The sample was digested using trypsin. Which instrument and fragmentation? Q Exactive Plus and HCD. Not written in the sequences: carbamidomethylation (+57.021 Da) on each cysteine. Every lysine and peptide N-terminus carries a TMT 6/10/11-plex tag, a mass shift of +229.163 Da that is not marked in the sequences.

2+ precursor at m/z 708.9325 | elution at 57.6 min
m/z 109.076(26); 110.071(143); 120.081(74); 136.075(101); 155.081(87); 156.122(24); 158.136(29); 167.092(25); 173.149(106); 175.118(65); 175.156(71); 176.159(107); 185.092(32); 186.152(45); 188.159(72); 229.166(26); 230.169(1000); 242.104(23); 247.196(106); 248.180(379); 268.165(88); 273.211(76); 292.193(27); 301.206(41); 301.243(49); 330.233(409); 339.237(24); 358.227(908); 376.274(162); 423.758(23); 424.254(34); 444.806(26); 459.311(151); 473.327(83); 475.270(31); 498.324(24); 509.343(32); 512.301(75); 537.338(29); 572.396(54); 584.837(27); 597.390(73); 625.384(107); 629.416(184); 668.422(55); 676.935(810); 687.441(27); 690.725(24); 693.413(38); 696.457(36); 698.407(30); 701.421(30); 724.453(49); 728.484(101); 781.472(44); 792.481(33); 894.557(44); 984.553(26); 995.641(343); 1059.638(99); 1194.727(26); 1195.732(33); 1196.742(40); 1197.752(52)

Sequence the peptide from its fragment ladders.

The precursor sits at m/z 708.9325 with charge 2+, so the neutral mass is 1415.850 Da.

y series, read from the C-terminus, beginning at water plus a proton (19.018):
y1 376.274: +357.256 = K(+229.16)
y(n) 693.413: +317.139 = possibly M + W
y(n) 792.481: +99.068 = V
y(n) 1059.638: +267.157 = an unresolved gap
How far from the last y ion to MH+? 357.22 = Q with the terminal +229.16

Reading from the N-terminal end, the b series starts at a proton (1.007):
b1 358.227: +357.220 = Q with the terminal +229.16
b3 512.301: +154.074 = possibly G + P
b4 625.384: +113.083 = L/I
b5 724.453: +99.069 = V
b6 781.472: +57.019 = G
b7 894.557: +113.085 = L/I
Last b ion to whole peptide (MH+, less water): 504.29 = possibly K(+229.16) + M(+15.99)

Across the two ladders, b 894.557 to the complement of y 376.274: 147.03 = M(+15.99)

These singly charged ions give only part of the sequence: Q(154.074 Da)LVGLM[+15.9949]K. L stands for leucine or isoleucine, which have the same mass.

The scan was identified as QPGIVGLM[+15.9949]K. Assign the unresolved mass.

The gap of 154.074 is PG, calculated 154.074.
Calculated mass 1415.858 Da; observed 1415.850 Da.

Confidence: 99%
Peak annotations:
intact tag 230.169
PGI internal 268.165
a1 330.233
b1 358.227
y1 376.274
PGIVG internal 424.254
y2-CH4SO 459.311
b3 512.301
PGIVGL internal 537.338
y3-CH4SO 572.396
a4 597.390
b4 625.384
y4-CH4SO 629.416
parent-CH4SO++ 676.935
y4 693.413
a5 696.457
b5 724.453
y5-CH4SO 728.484
b6 781.472
y5 792.481
b7 894.557
y8-CH4SO 995.641
y8 1059.638